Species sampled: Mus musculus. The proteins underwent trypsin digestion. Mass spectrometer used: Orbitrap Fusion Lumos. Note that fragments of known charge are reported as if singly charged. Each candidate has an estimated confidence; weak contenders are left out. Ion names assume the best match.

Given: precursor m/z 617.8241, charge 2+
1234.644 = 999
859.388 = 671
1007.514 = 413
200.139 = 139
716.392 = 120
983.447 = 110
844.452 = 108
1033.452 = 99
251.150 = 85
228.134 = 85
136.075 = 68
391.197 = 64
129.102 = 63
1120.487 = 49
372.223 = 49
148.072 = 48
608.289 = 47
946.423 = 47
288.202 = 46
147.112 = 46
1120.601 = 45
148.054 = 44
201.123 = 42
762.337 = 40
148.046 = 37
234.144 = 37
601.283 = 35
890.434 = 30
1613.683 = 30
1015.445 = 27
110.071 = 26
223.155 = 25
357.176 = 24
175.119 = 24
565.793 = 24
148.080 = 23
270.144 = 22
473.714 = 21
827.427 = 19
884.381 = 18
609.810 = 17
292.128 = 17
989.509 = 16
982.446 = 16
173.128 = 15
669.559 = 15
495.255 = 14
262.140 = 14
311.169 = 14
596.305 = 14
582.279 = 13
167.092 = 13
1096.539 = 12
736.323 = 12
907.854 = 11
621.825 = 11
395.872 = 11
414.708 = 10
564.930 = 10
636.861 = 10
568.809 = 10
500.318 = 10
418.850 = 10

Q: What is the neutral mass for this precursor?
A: From (m/z − 1.00728) × 2 we get 1233.634 Da.

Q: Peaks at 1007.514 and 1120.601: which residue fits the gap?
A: Observed difference: 113.087. Matching residue: leucine or isoleucine (L/I). Residue mass: 113.084.

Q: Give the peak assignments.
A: y_1 +K (147.112) | y_3 +PQ (372.223) | y_4 +K (500.318) | y_6 +SE (716.392) | y_7 +Q (844.452) | y_8 +Y (1007.514) | y_9 +L (1120.601) | b_2 +NL (228.134) | b_3 +Y (391.197) | y_1-H2O (129.102) | y_7-NH3 (827.427) | y_8-H2O (989.509) | y_8-H2O 2+ (495.255) | a_2 (200.139) | precursor (1234.644) | imm Y (136.075)

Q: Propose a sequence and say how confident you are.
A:
  NLYQSEKPQK: 99%

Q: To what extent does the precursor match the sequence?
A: Error -1.4 ppm vs. calculated m/z 617.8250.

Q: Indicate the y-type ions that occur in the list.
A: y1, y3, y4, y6, y7, y8 and y9.

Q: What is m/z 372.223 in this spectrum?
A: m/z 372.223 is assigned as y_3, that is, the last 3 residues (PQK), charge 1+.

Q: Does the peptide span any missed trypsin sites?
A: There are none.